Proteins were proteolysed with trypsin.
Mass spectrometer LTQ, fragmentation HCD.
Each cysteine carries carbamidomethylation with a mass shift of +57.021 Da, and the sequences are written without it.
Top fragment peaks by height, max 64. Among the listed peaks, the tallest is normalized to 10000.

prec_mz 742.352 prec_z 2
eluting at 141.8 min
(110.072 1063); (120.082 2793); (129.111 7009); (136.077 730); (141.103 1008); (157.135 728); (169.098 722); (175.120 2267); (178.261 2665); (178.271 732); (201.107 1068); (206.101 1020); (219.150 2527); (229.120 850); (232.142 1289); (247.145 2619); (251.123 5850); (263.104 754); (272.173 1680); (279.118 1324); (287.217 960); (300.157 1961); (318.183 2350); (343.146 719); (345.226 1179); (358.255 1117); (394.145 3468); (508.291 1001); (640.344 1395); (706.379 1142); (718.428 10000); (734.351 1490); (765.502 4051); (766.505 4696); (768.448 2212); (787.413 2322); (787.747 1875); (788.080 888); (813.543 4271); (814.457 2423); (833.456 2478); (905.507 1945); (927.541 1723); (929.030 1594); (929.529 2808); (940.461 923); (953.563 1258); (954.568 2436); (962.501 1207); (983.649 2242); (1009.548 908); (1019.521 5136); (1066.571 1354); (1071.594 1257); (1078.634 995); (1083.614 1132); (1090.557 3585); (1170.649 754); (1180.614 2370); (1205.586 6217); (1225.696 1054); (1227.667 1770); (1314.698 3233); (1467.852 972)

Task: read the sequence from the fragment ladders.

From precursor m/z 742.352 and charge 2+, the neutral mass comes to 1482.689 Da.

Reading the y ions from the C-terminus, with water plus a proton (19.018) as the start:
y1 175.120: +156.102 = R
y2 232.142: +57.022 = G
y3 345.226: +113.084 = L/I
y4 508.291: +163.065 = Y
y6 718.428: +210.137 = a gap that fits L/I + P (order open)
y7 833.456: +115.028 = D
y8 962.501: +129.045 = E
y9 1019.521: +57.020 = G
y10 1090.557: +71.036 = A
y11 1205.586: +115.029 = D
The gap from the last y ion to the whole peptide (MH+) is 278.11, which corresponds to a gap that fits F + M (order open)

The b ladder begins at 1.007 (a proton) and is read from the N-terminus:
b2 279.118: +278.111 = a gap that fits F + M (order open)
b3 394.145: +115.027 = D

What the steps support is {278.111}DAGED{210.137}YLGR; they leave the rest open. L stands for leucine or isoleucine, which have the same mass.

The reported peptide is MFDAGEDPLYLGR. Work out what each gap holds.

MF accounts for the 278.111 gap (calc. 278.109).
PL accounts for the 210.137 gap (calc. 210.137).
The whole peptide comes to 1482.681 Da, against 1482.689 measured.

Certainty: high, 99%
Marked peaks: y6 = 718.428 | y11 = 1205.586 | a2 = 251.123 | y9 = 1019.521 | y10 = 1090.557 | b3 = 394.145 | immonium F = 120.082 | y7 = 833.456 | y1 = 175.120 | b2 = 279.118 | y2 = 232.142 | y8 = 962.501 | y3 = 345.226 | y4 = 508.291 | immonium Y = 136.077